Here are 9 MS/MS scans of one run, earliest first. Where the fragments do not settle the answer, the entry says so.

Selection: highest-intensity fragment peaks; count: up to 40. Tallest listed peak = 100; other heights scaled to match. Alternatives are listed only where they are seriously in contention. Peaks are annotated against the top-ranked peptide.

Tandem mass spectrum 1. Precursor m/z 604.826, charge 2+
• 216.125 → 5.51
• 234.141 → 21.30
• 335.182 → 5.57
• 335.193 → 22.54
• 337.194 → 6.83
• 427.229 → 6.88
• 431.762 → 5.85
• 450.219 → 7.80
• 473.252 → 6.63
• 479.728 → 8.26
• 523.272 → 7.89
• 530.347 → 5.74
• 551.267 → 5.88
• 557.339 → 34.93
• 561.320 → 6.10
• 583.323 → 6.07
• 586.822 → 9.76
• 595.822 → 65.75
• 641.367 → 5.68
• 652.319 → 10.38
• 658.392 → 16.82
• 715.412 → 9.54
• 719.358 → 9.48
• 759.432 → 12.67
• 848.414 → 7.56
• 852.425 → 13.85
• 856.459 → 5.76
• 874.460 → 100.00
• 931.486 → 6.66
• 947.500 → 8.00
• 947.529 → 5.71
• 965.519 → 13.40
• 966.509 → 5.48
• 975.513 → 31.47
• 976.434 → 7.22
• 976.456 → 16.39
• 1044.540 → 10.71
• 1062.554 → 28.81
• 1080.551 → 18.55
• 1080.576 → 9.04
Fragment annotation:
- y2, 234.141
- y3, 335.193
- b4-NH3, 427.229
- y4, 450.219
- b10-NH3^2, 523.272
- y5, 551.267
- b5, 557.339
- y10^2, 561.320
- p-H2O^2, 595.822
- b6-NH3, 641.367
- y6, 652.319
- b6, 658.392
- b7, 759.432
- y8, 852.425
- b8-H2O, 856.459
- b8, 874.460
- y9-H2O, 947.500
- y9, 965.519
- b9, 975.513
- b10-H2O, 1044.540
- b10, 1062.554
Best match: SRISITTDTSK, 0.75
Measured neutral mass: 1207.637 Da

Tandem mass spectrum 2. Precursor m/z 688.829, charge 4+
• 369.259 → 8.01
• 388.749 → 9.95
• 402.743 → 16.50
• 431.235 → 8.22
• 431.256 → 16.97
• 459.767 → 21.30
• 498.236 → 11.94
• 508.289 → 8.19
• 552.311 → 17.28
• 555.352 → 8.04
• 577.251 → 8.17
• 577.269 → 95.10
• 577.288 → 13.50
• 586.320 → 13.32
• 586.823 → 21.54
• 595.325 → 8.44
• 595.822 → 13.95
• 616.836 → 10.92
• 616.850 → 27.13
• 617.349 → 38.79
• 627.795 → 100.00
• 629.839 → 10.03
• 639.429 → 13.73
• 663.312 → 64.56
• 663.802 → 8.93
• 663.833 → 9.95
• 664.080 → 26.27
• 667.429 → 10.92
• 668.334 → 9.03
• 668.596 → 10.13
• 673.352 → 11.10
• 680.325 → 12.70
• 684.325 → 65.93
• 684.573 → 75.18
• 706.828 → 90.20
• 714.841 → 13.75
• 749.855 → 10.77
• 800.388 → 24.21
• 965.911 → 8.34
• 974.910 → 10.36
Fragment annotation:
- b3, 369.259
- b7^2, 402.743
- b8^2, 431.256
- b9^2, 459.767
- y8^2, 498.236
- b10^2, 508.289
- y10^2, 577.269
- b12-H2O^2, 586.320
- b12^2, 595.325
- y11^2, 627.795
- a6, 639.429
- y12^2, 663.312
- b6, 667.429
- p-H2O^4, 684.325
- p-NH3^4, 684.573
- y13^2, 706.828
- b15^2, 749.855
- b16^2, 800.388
- y19^2, 974.910
Best match: RVLGQLHGGPSSC(+47.98)SATGTNRSDQYGR, 0.40
Measured neutral mass: 2751.287 Da

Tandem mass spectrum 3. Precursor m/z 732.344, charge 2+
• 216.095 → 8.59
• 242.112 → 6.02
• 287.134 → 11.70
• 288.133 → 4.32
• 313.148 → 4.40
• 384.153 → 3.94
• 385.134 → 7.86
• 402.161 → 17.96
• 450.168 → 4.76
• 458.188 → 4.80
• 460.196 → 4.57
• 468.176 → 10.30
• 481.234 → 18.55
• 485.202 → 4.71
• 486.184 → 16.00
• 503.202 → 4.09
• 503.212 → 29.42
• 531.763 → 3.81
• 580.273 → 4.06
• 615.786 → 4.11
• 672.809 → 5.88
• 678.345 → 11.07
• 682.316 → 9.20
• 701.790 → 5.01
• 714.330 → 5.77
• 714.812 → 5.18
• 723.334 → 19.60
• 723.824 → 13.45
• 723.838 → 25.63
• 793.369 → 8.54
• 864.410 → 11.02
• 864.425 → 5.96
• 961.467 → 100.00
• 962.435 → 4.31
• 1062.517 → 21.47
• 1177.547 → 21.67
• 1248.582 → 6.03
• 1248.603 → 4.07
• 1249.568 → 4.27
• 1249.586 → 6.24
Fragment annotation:
- b2, 216.095
- b3, 287.134
- b4-H2O, 384.153
- b4-NH3, 385.134
- b4, 402.161
- y9^2, 481.234
- b5-H2O, 485.202
- b5-NH3, 486.184
- b5, 503.212
- y10^2, 531.763
- y11-H2O^2, 580.273
- y12-H2O^2, 615.786
- y13-H2O^2, 672.809
- p-H2O^2, 723.334
- p-NH3^2, 723.824
- p-H2O^2 iso1, 723.838
- y8, 864.410
- y9, 961.467
- y10, 1062.517
- y11, 1177.547
- y12, 1248.582
- y12 iso1, 1249.586
Best match: TNADTPQ(+0.98)MASDAIK, 0.75
Measured neutral mass: 1462.673 Da

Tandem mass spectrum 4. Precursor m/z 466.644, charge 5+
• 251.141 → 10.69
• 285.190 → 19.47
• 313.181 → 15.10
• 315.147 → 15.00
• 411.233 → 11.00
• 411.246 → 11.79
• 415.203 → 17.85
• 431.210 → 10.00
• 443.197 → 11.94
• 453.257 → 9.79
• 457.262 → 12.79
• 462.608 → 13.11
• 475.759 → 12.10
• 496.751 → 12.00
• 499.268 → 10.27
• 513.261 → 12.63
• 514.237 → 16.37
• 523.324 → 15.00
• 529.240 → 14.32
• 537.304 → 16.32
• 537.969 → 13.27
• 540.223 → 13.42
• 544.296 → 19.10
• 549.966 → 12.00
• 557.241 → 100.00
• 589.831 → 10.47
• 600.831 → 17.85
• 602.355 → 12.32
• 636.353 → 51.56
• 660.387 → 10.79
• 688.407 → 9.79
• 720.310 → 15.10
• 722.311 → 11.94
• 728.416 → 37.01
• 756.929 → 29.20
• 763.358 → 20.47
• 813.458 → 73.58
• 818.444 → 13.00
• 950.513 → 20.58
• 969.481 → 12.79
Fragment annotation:
- b2, 315.147
- a3, 415.203
- b3, 443.197
- y8^2, 475.759
- internal PGAIAI, 523.324
- y15^3, 537.304
- b4-NH3, 540.223
- y9^2, 544.296
- b4, 557.241
- y10^2, 600.831
- y5, 602.355
- y11^2, 636.353
- b5, 720.310
- y13^2, 728.416
- y14^2, 756.929
- y7, 813.458
- y8, 950.513
Best match: (+43.01)-RDQNYPGAIAIHHPNVAEKR, 0.80
Measured neutral mass: 2328.184 Da

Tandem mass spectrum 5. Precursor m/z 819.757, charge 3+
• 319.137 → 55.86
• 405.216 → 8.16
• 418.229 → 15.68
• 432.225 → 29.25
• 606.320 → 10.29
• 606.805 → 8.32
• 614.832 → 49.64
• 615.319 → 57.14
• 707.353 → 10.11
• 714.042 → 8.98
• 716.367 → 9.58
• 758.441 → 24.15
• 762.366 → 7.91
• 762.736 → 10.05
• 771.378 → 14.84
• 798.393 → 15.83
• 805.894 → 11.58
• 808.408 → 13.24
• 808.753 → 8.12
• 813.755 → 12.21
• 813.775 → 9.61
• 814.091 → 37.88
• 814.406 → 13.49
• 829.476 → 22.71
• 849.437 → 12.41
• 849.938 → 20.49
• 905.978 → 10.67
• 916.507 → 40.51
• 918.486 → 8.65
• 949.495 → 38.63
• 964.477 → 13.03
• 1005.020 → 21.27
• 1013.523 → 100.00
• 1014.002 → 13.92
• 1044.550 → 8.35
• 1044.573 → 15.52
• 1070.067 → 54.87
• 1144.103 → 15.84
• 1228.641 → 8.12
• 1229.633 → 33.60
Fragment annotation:
- b3, 319.137
- b4, 432.225
- y21^3, 762.736
- p-H2O^3, 813.755
- y16^2, 849.437
- y16^2 iso1, 849.938
- y17^2, 905.978
- y18^2, 949.495
- y19^2, 1013.523
- y20^2, 1070.067
Best match: NGFIQSLKDDPSQSAN(-17.03)LLAEAKK, 0.20 or NGFIQSLKDDPSQ(-17.03)SANLLAEAKK, 0.15
The site of the modification is ambiguous.
Measured neutral mass: 2456.249 Da

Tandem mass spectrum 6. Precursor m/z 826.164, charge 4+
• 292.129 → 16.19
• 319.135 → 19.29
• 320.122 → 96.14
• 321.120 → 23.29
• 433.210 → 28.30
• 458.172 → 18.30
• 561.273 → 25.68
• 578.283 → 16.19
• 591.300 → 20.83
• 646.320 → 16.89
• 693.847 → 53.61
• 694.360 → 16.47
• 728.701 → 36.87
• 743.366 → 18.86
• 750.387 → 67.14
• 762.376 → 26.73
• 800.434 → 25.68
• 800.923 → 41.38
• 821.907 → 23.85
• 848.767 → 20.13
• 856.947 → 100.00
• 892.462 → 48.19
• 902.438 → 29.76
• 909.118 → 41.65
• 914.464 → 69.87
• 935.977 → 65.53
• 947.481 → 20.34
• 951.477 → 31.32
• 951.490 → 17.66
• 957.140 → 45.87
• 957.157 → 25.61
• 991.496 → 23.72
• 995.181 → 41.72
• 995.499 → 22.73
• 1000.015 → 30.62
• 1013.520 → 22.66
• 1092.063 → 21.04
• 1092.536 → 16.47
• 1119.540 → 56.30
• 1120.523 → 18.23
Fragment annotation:
- a3, 292.129
- b3, 320.122
- b4, 433.210
- b5, 561.273
- y13^2, 693.847
- b7-H2O, 743.366
- y14^2, 750.387
- p-NH3^4, 821.907
- y16^2, 856.947
- y17^2, 892.462
- y26^3, 914.464
- y18^2, 935.977
- y27^3, 957.140
- y19-NH3^2, 991.496
- y19^2, 1000.015
- y21^2, 1092.063
- b10, 1119.540
Best match: N(+0.98)GFIQSLKDDPSQSANVLGEAQ(+0.98)KLNDSQAPK, 0.30 or N(+0.98)GFIQSLKDDPSQSANVLGEAQKLNDSQ(+0.98)APK, 0.30 or N(+0.98)GFIQSLKDDPSQSANVLGEAQKLN(+0.98)DSQAPK, 0.25
The site of the modification is ambiguous.
Taxon: Staphylococcus aureus
Measured neutral mass: 3300.627 Da

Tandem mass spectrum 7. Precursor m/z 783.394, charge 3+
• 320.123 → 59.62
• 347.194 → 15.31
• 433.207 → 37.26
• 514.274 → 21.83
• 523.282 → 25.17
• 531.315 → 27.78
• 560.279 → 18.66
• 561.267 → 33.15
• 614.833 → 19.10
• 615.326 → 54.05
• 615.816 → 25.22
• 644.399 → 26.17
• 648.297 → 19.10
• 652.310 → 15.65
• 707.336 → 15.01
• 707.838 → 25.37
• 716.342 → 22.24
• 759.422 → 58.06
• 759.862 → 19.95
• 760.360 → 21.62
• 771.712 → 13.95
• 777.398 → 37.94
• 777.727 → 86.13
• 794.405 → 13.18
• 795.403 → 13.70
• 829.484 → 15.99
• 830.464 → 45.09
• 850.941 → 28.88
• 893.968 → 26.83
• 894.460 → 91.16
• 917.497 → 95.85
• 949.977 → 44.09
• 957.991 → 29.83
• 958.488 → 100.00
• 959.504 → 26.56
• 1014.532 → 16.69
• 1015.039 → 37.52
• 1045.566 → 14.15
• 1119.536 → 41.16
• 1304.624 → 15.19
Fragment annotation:
- b3, 320.123
- y3, 347.194
- b4, 433.207
- y10-H2O^2, 514.274
- y10^2, 523.282
- y5, 531.315
- b10^2, 560.279
- b5, 561.267
- y12^2, 615.326
- y6, 644.399
- b6, 648.297
- b12^2, 652.310
- b13-H2O^2, 707.336
- b13-NH3^2, 707.838
- b13^2, 716.342
- y7, 759.422
- b14^2, 759.862
- b14^2 iso1, 760.360
- p-H2O^3, 777.398
- p-NH3^3, 777.727
- y15^2, 794.405
- y8, 830.464
- y16^2, 850.941
- y17^2, 894.460
- y9, 917.497
- y18-NH3^2, 949.977
- y18^2, 958.488
- y19^2, 1015.039
- y10, 1045.566
- b10, 1119.536
Best match: N(+0.98)GFIQSLKDDPSQSAN(+0.98)LLAEAK, 0.98
Elemental formula: C101H162N26O38
Taxon: Staphylococcus aureus
Measured neutral mass: 2347.160 Da

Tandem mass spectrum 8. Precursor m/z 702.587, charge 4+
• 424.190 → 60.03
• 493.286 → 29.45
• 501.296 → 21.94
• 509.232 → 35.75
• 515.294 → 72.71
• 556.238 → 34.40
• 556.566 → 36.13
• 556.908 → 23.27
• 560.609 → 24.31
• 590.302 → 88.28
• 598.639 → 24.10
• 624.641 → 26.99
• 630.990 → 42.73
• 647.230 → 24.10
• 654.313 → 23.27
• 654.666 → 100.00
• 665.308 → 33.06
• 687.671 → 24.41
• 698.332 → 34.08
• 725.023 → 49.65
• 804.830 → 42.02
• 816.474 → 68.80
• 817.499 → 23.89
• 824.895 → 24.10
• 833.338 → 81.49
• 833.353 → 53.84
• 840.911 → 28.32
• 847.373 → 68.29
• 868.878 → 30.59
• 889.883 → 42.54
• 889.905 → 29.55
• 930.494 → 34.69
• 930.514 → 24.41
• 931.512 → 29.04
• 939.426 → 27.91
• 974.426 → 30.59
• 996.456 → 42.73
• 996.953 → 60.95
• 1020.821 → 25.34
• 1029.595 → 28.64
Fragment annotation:
- y8^2, 424.190
- b9^2, 515.294
- b5, 590.302
- p-NH3^4, 698.332
- y15^2, 804.830
- b7, 816.474
- y16^2, 833.353
- y8, 847.373
- y17^2, 889.883
- b8, 930.514
- y18^2, 939.426
- y19^2, 996.456
- y19^2 iso1, 996.953
- b9, 1029.595
Best match: RFTANIINVIGPETDIPAPDMNTGGR + a calcium ion in place of two protons (+37.947 Da) (site open), 0.40
Measured neutral mass: 2806.319 Da

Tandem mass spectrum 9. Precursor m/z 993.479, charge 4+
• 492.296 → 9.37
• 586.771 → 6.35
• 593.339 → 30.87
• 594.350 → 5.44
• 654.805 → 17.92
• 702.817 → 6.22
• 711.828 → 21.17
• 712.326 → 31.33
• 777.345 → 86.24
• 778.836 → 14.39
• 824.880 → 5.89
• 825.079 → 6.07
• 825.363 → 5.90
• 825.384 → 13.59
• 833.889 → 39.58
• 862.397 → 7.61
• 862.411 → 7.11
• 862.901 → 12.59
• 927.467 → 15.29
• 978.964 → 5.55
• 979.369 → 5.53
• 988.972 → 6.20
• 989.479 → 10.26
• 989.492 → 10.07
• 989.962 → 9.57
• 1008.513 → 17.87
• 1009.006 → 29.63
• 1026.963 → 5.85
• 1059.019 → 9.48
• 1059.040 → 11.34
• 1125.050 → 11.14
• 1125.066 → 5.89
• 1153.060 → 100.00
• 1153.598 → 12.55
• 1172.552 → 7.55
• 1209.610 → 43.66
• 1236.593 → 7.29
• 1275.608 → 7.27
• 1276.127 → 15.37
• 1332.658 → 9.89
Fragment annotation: no ion series assigned
Best match: no confident match
Measured neutral mass: 3969.887 Da

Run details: Sample source (organism): Candidatus Lokiarchaeum ossiferum. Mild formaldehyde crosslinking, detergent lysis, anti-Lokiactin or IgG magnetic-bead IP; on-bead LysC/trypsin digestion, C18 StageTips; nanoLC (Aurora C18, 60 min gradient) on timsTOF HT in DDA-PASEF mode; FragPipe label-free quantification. Recorded for this sample: material: formaldehyde-crosslinked cell lysate; treatment: IgG beads (control); extract: immunoprecipitation, on-bead digest. Proteolysis: trypsin. MS instrument: timsTOF HT.